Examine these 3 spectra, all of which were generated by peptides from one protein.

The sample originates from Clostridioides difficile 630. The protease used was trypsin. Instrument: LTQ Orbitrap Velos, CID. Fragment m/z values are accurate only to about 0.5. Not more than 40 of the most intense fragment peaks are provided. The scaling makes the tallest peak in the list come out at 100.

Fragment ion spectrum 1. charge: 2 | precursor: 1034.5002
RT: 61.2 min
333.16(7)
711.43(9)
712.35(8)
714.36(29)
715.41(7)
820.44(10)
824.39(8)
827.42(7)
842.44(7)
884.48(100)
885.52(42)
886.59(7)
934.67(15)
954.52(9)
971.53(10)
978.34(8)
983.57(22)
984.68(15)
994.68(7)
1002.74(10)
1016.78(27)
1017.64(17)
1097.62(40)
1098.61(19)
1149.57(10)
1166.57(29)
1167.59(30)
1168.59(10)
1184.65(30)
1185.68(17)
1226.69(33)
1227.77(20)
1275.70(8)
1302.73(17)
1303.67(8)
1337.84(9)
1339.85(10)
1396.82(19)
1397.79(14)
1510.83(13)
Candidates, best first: {"EALDENGLENVGIM[Oxidation]AYSVK": "confident"}
Ions assigned: 333.16 -> y3, 714.36 -> y6, 827.42 -> y7, 884.48 -> y8, 983.57 -> y9, 1097.62 -> y10, 1226.69 -> y11, 1339.85 -> y12, 1396.82 -> y13, 1510.83 -> y14, 820.44 -> y15^2, 934.67 -> y17^2, 842.44 -> b8, 971.53 -> b9, 1184.65 -> b11, 711.43 -> b7-H2O, 824.39 -> b8-H2O, 954.52 -> b9-NH3, 1166.57 -> b11-H2O, 1167.59 -> b11-NH3, 715.41 -> y6 iso1, 885.52 -> y8 iso1, 984.68 -> y9 iso1, 1098.61 -> y10 iso1, 1168.59 -> b11-NH3 iso1, 1185.68 -> b11 iso1, 1227.77 -> y11 iso1, 1397.79 -> y13 iso1

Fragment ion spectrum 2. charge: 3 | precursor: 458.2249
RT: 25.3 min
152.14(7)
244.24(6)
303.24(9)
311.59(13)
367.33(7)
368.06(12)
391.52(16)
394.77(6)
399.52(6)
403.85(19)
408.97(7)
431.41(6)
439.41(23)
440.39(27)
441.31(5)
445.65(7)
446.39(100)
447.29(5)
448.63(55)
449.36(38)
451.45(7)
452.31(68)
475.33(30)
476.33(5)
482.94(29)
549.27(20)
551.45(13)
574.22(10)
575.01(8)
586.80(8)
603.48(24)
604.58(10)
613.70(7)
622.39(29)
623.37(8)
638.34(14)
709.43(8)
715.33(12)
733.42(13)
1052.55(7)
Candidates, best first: {"EAAHSAPSFGDRK": "confident"}
Ions assigned: 303.24 -> y2, 152.14 -> y2^2, 475.33 -> y4, 622.39 -> y5, 311.59 -> y5^2, 709.43 -> y6, 403.85 -> y7^2, 439.41 -> y8^2, 482.94 -> y9^2, 551.45 -> y10^2, 368.06 -> y10^3, 586.80 -> y11^2, 449.36 -> b9^2, 394.77 -> y7-H2O^2, 549.27 -> b6-H2O, 733.42 -> b8-H2O, 367.33 -> b8-H2O^2, 1052.55 -> b11-H2O, 244.24 -> a3, 452.31 -> prec-H2O^3, 476.33 -> y4 iso1, 623.37 -> y5 iso1

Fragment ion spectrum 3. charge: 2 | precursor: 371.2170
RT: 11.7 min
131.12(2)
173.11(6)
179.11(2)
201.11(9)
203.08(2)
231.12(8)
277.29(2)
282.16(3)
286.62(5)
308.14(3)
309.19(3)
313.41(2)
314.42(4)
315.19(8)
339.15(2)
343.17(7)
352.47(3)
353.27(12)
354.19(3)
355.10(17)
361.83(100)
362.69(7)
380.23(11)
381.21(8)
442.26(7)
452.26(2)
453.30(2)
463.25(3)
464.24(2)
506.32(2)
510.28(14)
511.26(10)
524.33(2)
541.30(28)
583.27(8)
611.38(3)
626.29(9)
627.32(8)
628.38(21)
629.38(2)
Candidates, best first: {"ISVSHAK": "confident"}
Ions assigned: 355.10 -> y3, 442.26 -> y4, 541.30 -> y5, 628.38 -> y6, 201.11 -> b2, 611.38 -> y6-NH3, 282.16 -> b3-H2O, 506.32 -> b5-H2O, 173.11 -> a2, 361.83 -> prec-H2O^2, 629.38 -> y6 iso1

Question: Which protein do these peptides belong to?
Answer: Delta-aminolevulinic acid dehydratase (hemB, Q180R7).

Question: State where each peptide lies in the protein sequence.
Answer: ISVSHAK (148-154), EALDENGLENVGIMAYSVK (175-193), EAAHSAPSFGDRK (204-216).

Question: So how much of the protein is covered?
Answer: Coverage by residue: 39 of 321 (12%).